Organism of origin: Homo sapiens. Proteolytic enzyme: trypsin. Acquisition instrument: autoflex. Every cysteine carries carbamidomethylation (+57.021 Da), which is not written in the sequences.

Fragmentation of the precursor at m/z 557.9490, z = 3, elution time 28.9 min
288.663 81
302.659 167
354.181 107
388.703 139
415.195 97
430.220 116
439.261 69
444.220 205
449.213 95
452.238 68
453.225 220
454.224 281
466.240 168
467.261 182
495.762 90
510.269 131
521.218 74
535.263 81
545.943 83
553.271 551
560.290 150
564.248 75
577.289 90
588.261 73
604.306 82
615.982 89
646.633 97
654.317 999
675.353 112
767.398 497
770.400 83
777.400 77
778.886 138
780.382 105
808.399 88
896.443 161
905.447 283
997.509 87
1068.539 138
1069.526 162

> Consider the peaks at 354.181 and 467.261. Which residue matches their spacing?
With a residue mass of 113.084, leucine or isoleucine (L/I) matches the gap of 113.080.

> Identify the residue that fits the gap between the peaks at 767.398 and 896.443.
The gap comes to 129.045. The residue that fits is glutamate (E), residue mass 129.043.

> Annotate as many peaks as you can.
302.66 is b5^2+ | 354.18 is b3 | 388.70 is b7^2+ | 439.26 is a4 | 444.22 is b8-18^2+ | 449.21 is y4-17 | 453.23 is b8^2+ | 466.24 is y4 | 467.26 is b4 | 535.26 is y5-18 | 553.27 is y5 | 560.29 is b10^2+ | 604.31 is b5 | 654.32 is y6 | 675.35 is b6 | 767.40 is y7 | 778.89 is y14-18^2+ | 896.44 is y8 | 905.45 is b8 | 997.51 is y9 | 1068.54 is y10

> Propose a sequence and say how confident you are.
PQQLHATEITSSGFR
Confidence in the match: 0.99

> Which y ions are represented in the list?
y4, y5, y6, y7, y8, y9 and y10.